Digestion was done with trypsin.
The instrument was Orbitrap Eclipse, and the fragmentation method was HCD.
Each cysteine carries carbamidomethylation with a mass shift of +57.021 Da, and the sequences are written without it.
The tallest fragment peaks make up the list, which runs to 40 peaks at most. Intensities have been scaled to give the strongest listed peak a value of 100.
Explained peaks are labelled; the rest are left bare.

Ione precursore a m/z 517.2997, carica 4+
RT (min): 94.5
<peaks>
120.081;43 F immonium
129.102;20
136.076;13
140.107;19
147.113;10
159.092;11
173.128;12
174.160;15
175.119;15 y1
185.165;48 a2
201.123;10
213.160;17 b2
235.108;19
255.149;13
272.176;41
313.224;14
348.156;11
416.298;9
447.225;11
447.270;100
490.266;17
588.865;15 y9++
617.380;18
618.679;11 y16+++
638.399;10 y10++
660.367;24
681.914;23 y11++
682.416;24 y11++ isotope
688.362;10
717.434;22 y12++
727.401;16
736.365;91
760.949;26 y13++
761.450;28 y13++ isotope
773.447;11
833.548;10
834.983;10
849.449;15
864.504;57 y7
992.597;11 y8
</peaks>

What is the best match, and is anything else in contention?
IVADFSASVK[Propionyl]KPHTLLQR - very likely, 85%

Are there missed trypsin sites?
None present.

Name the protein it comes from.
GMP synthase [glutamine-hydrolyzing] (GMPS, P49915, Homo sapiens), residues 468 to 485.

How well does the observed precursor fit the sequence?
The calculated m/z comes out at 517.2994, for an error of +0.6 ppm.

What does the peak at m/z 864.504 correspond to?
For m/z 864.504, the assignment is y7: the last 7 residues (PHTLLQR), charge 1+.